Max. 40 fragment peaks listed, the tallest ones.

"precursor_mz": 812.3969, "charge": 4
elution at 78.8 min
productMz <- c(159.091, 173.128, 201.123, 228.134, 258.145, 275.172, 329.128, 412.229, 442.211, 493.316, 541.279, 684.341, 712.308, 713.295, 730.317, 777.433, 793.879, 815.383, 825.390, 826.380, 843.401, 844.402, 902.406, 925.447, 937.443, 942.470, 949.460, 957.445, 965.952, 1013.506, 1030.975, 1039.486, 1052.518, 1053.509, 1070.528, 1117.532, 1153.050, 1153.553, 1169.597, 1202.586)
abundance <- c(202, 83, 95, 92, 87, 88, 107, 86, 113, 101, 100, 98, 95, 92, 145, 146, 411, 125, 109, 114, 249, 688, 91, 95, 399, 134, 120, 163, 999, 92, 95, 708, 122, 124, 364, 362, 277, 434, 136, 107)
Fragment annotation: 275.172 [y2 +QK] | 412.229 [y3 +H] | 684.341 [y6 +SNA] | 815.383 [y7 +M] | 793.879 [y14^2] | 844.402 [y15^2 +T] | 937.443 [y16^2 +W] | 965.952 [y17^2 +G] | 1039.486 [y18^2 +F] | 1117.532 [y20^2 +GV] | 1153.050 [y21^2 +A] | 1202.586 [y22^2 +V] | 201.123 [b2 +LS] | 730.317 [b7] | 843.401 [b8 +L] | 942.470 [b9 +V] | 1013.506 [b10 +A] | 1070.528 [b11 +G] | 1169.597 [b12 +V] | 258.145 [y2-NH3] | 957.445 [y17-NH3^2] | 1030.975 [y18-NH3^2] | 712.308 [b7-H2O] | 713.295 [b7-NH3] | 825.390 [b8-H2O] | 826.380 [b8-NH3] | 925.447 [b9-NH3] | 1052.518 [b11-H2O] | 1053.509 [b11-NH3] | 173.128 [a2] | 228.134 [int. VAG] | 329.128 [int. PC[+57.0215]A] | 442.211 [int. PC[+57.0215]AL] | 541.279 [int. PC[+57.0215]ALV] | 159.091 [Imm-W] | 1153.553 [y21^2 iso1]
Suggested sequence: LSNSPC[+57.0215]ALVAGVFGWTGNMERLAMSNAHQK
How sure: 99%
Mods: carbamidomethylation on C6 | Calculated monoisotopic mass: 3245.5532 Da | Bond coverage: 15 of 29 | From protein: Heat shock protein 83 (Gp93, Q9VAY2) | Taxon: Drosophila melanogaster | Residues the ladder does not order: L1-S2, N3-A7, G17-A23, S25-A27, Q29-K30

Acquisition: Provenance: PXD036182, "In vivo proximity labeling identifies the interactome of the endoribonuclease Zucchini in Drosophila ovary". Biological source: Drosophila melanogaster. TurboID proximity labeling in Drosophila ovaries was used to map the proximal proteome of the piRNA biogenesis endoribonuclease Zucchini (Zuc). Biotinylated peptides from ovaries expressing Zuc-TurboID were compared with a control TurboID construct, here a nuclear export signal (NES) TurboID. Ovaries lysed in SDS, acetone precipitated, urea denatured, reduced, alkylated, trypsin digested; biotinylated peptides enriched on streptavidin beads and eluted with acetonitrile/TFA; label-free LC-MS/MS on Orbitrap Eclipse. Proteins were subjected to digestion with trypsin. Run on Orbitrap Eclipse, fragmented with HCD.